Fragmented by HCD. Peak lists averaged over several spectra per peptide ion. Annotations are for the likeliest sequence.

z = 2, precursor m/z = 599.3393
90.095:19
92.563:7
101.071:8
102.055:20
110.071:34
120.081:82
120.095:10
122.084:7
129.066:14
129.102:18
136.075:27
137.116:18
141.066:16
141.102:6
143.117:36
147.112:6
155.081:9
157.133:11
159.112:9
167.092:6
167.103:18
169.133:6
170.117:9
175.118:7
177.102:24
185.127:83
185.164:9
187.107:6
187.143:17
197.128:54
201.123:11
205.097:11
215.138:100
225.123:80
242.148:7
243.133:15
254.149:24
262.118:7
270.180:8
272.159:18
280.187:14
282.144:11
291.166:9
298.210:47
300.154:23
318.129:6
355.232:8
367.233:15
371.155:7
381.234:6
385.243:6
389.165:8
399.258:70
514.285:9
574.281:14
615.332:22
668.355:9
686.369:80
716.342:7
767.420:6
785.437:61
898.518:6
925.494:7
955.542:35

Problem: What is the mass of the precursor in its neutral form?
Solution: A neutral mass of 1196.664 Da follows from (m/z − 1.00728) × 2.

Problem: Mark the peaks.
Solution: 102.055 a1 | 185.127 y1 | 215.138 a2 | 225.123 b2-H2O | 243.133 b2 | 270.180 int GLV | 272.159 a3 | 282.144 b3-H2O | 298.210 y2 | 300.154 b3 | 318.129 int TDT | 385.243 int LVAT | 389.165 int ATDT | 399.258 y3 | 514.285 y4 | 615.332 y5 | 668.355 y6-H2O | 686.369 y6 | 767.420 y7-H2O | 785.437 y7 | 898.518 y8 | 955.542 y9

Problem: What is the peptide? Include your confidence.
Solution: ELGLVATDTLR[+10.0083] [firm, 99%]

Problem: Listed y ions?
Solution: y1, y2, y3, y4, y5, y6, y7, y8 and y9.